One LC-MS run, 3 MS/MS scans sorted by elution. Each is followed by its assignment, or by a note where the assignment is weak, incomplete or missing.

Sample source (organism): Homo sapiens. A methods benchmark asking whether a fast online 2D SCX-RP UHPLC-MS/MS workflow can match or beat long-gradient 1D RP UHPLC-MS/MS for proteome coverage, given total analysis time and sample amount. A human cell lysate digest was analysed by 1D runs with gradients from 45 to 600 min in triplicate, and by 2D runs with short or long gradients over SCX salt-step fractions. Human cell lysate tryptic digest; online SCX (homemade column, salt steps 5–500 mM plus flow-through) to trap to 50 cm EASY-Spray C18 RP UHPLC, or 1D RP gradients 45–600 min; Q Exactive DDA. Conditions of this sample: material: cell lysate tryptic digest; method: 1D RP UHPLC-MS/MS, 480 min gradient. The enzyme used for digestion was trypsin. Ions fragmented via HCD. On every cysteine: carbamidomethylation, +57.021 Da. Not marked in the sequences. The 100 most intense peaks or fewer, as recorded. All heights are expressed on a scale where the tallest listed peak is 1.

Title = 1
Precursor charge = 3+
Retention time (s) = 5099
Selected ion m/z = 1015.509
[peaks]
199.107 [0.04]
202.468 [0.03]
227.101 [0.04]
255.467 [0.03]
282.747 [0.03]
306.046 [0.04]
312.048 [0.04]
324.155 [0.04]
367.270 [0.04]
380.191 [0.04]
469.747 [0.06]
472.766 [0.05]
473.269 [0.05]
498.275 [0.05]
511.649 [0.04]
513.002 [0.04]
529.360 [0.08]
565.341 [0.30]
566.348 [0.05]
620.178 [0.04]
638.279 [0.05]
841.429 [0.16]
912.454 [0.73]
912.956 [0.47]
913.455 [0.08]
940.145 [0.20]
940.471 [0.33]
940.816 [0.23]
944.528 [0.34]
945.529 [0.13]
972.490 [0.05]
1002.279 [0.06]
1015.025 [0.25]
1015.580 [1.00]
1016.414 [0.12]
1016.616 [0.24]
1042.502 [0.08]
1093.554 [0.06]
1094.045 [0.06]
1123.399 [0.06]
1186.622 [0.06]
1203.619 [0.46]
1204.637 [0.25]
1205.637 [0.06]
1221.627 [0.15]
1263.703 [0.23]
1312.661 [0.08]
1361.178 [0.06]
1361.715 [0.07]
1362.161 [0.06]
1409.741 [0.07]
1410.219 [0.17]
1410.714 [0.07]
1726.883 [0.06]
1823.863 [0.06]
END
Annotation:
y5 565.341
y9 944.528
y9 2+ 472.766
y12 1186.622
y18 1823.863
y18 2+ 912.454
y22 2+ 1093.554
y26 2+ 1312.661
y27 2+ 1361.178
y28 2+ 1409.741
y28 3+ 940.145
y29 3+ 972.490
b2 227.101
b3 324.155
b12 1221.627
b8-H2O 841.429
b9-H2O 2+ 469.747
b12-H2O 1203.619
b21-NH3 2+ 1042.502
a2 199.107
int PGPQ 380.191
y9 2+ iso1 473.269
y5 iso1 566.348
y18 2+ iso1 912.956
y18 2+ iso2 913.455
y28 3+ iso1 940.471
y9 iso1 945.529
Putative IDs:
1. EPPPPGRQPPPAPPEQADGNAPGPQPPPVR | 0.90
PTMs: none

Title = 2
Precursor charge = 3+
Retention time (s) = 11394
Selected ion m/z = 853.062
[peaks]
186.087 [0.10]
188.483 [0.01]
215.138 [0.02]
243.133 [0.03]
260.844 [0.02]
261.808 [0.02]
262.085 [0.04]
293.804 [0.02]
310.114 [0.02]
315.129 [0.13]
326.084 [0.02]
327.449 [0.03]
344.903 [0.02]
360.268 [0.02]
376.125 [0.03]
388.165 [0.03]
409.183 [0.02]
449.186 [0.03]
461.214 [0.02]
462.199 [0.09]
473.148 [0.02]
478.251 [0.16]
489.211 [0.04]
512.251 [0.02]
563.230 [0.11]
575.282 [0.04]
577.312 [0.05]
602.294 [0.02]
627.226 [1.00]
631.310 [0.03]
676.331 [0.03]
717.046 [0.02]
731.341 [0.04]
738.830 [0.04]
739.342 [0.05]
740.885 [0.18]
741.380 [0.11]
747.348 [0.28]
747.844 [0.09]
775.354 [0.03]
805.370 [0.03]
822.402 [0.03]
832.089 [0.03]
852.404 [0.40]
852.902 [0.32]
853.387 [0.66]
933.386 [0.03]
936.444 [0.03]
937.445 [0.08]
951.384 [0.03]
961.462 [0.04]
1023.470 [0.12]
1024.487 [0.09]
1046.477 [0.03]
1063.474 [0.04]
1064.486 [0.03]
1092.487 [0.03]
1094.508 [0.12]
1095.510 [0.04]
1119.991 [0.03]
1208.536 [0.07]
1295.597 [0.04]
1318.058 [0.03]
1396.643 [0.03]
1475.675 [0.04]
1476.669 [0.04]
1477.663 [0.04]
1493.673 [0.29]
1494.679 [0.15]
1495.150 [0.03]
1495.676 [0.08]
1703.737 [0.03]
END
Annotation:
y4 478.251
y5 577.312
y7 822.402
y8 936.444
y9 1023.470
y9 2+ 512.251
y10 1094.508
y11 1208.536
y12 1295.597
y13 1396.643
y14 1493.673
y14 2+ 747.348
b2 186.087
b3 315.129
b4 462.199
b5 575.282
b6 676.331
b9 1063.474
y7-NH3 805.370
y14-H2O 1475.675
y14-NH3 1476.669
y14-NH3 2+ 738.830
b8-NH3 933.386
b9-NH3 1046.477
int LT 215.138
int TC 262.085
int TCN 376.125
int CNI 388.165
int LTCN 489.211
y14 2+ iso1 747.844
y8 iso1 937.445
b9 iso1 1064.486
y10 iso1 1095.510
y14-NH3 iso1 1477.663
y14 iso1 1494.679
y14 iso2 1495.676
Putative IDs:
1. NAEFLTCNIPTSNASNNMVTTEK with an M+1 precursor | 0.70
2. NAEFLTCN(+0.98)IPTSNASNNMVTTEK | 0.20

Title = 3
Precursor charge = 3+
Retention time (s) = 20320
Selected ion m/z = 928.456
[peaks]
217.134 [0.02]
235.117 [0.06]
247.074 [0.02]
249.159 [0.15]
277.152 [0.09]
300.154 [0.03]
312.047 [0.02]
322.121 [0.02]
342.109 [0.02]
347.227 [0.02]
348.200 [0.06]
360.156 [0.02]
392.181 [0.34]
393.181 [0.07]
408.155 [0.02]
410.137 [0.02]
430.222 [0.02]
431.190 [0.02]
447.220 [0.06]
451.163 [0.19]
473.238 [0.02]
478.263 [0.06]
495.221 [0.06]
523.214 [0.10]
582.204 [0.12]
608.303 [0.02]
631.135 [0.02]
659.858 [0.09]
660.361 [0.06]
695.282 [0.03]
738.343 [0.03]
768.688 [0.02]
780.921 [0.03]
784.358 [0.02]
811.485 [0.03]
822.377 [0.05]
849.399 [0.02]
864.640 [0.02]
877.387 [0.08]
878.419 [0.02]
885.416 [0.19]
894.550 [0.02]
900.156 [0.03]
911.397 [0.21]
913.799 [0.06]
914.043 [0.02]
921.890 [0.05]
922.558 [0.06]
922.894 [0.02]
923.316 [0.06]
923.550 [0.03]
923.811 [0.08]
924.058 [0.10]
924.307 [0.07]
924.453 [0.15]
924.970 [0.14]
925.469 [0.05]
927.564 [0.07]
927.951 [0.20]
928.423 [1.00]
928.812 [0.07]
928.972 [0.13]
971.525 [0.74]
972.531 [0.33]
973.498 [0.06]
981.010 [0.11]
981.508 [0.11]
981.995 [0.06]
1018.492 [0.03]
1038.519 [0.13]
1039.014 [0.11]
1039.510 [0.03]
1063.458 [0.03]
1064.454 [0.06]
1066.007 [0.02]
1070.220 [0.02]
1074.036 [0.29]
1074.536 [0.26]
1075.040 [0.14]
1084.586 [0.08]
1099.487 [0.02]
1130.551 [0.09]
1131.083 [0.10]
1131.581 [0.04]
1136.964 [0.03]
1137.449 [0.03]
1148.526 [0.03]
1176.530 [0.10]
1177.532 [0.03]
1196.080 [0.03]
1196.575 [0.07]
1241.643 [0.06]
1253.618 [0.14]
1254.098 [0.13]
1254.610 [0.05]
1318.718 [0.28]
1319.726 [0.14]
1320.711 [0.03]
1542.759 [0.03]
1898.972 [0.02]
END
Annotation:
y9 971.525
y10 1084.586
y12 1318.718
y12 2+ 659.858
y14 2+ 780.921
y17 2+ 924.453
y18 2+ 981.010
y19 2+ 1038.519
y20 2+ 1074.036
y22 2+ 1196.080
y23 2+ 1253.618
b2 277.152
b3 392.181
b4 523.214
b7 822.377
b21-H2O 2+ 1131.083
a2 249.159
int PH 235.117
int DM 247.074
int IAD 300.154
int LPH 348.200
int DMI 360.156
int YDM 410.137
b3 iso1 393.181
y12 2+ iso1 660.361
y9 iso1 972.531
y18 2+ iso1 981.508
y19 2+ iso1 1039.014
y19 2+ iso2 1039.510
y20 2+ iso1 1074.536
y20 2+ iso2 1075.040
b21-H2O 2+ iso1 1131.581
y22 2+ iso1 1196.575
y12 iso1 1319.726
Putative IDs:
1. LYDMIADLGDDELPHIPSGIINQSR with an M+1 precursor | 0.90
PTMs: none